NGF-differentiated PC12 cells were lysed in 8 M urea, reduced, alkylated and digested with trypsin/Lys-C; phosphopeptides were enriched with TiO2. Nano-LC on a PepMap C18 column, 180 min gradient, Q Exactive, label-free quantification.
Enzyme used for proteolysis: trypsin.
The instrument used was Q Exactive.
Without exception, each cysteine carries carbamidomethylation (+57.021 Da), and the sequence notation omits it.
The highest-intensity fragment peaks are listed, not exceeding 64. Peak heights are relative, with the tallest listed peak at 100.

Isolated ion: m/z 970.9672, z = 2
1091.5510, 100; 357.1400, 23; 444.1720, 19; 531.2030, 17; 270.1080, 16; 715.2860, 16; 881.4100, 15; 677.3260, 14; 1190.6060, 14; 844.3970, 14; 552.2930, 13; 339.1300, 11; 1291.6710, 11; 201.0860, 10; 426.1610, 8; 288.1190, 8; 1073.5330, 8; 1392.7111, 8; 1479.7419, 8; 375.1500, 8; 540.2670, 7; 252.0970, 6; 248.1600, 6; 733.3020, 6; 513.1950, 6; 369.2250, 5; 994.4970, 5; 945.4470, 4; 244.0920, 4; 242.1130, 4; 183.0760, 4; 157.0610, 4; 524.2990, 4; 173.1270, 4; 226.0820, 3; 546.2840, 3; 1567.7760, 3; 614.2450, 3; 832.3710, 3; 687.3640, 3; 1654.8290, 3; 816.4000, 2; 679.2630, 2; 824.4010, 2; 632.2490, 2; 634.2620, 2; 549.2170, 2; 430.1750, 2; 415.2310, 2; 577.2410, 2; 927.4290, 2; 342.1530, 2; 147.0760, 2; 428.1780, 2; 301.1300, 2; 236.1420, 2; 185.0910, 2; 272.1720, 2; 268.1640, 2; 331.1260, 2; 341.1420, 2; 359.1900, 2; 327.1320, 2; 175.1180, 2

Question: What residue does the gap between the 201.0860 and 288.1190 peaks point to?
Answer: Between the peaks lies a gap of 87.0330, matching serine (S), for which the residue mass is 87.0320.

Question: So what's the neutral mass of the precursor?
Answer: In daltons, 1939.920, from (m/z − 1.00728) × 2.

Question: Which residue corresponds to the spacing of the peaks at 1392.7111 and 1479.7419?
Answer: gap=87.0308; residue=serine (S); residue mass=87.0320

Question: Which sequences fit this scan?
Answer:
#1 (ac)-ASSSSSTTVPLGFHYETK - 0.99

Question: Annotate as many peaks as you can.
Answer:
183.0760 → b2-H2O
201.0860 → b2
248.1600 → y2
268.1640 → PLG internal
270.1080 → b3-H2O
288.1190 → b3
301.1300 → HY internal
342.1530 → GFH internal
357.1400 → b4-H2O
359.1900 → y3-H2O
375.1500 → b4
415.2310 → PLGF internal
430.1750 → HYE internal
444.1720 → b5-H2O
531.2030 → b6-H2O
540.2670 → y4
546.2840 → y9++
549.2170 → b6
552.2930 → PLGFH internal
577.2410 → FHYE internal
632.2490 → b7-H2O
677.3260 → y5
733.3020 → b8-H2O
824.4010 → y6
832.3710 → b9-H2O
881.4100 → y7
994.4970 → y8
1073.5330 → y9-H2O
1091.5510 → y9
1190.6060 → y10
1291.6710 → y11
1392.7111 → y12
1479.7419 → y13